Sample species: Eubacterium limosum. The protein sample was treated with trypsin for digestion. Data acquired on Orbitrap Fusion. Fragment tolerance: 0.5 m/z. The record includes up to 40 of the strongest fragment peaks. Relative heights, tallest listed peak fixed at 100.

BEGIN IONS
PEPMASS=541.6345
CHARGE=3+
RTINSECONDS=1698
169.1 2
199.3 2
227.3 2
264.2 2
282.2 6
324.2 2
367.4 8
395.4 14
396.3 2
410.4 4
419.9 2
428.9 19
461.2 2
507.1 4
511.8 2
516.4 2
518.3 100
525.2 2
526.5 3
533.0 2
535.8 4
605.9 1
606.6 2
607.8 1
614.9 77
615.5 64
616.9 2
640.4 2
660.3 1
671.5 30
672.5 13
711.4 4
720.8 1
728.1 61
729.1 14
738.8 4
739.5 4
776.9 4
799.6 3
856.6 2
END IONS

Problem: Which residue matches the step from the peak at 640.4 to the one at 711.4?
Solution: With a residue mass of 71.0, alanine (A) matches the gap of 71.0.

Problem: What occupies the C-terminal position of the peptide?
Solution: Lysine [K].

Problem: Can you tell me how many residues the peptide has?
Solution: It has 15 residues.

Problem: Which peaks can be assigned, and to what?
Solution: 518.3 y14+++ | 614.9 y11++ | 728.1 y13++ | 671.5 y12++ | 395.4 b4 | 367.4 a4 | 282.2 b3 | 711.4 y6 | 535.8 p-H2O+++ | 410.4 y11+++ | 738.8 b14++ | 799.6 b8 | 396.3 b4 isotope | 199.3 y3++ | 264.2 b3-H2O | 640.4 y5

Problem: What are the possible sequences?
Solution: APIIPGSYLADQIHK
Estimated probability: 0.99

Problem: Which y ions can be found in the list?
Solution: y3, y5, y6, y11, y12, y13 and y14.

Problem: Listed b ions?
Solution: b3, b4, b8 and b14.

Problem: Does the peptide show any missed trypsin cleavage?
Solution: It has none.